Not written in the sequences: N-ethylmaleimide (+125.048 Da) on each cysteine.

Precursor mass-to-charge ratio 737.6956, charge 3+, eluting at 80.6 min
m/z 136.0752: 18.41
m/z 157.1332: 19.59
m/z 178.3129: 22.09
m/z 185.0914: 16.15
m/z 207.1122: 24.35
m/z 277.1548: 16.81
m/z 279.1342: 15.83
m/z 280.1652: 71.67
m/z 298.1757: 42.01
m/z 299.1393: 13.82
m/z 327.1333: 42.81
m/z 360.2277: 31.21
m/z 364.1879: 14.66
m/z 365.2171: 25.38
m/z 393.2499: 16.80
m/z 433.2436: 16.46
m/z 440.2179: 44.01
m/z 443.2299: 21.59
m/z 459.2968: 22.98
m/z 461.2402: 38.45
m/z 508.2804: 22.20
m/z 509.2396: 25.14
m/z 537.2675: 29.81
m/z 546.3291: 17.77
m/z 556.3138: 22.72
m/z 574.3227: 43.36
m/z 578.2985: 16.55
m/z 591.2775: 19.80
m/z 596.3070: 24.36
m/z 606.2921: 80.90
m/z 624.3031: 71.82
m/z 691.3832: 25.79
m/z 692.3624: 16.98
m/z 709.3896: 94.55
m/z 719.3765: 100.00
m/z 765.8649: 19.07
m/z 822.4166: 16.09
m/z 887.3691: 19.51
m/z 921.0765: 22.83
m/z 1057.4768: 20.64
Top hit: SFGYIILTTSAGIMDHEEAR
Assignment confidence: weak, 60%
Fragment annotation:
136.0752: imm(Y)
207.1122: a2
765.8649: y14^2
822.4166: y15^2
887.3691: y7
1057.4768: y9

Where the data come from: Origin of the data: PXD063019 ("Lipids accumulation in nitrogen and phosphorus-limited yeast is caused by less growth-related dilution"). Species listed for the study: Yarrowia lipolytica and Rhodotorula toruloides. Sample details: strain: IFO0880; material: cells; method: label-free data-dependent acquisition, Orbitrap Fusion Lumos. The digesting enzyme was trypsin. The experiment used HCD for fragmentation.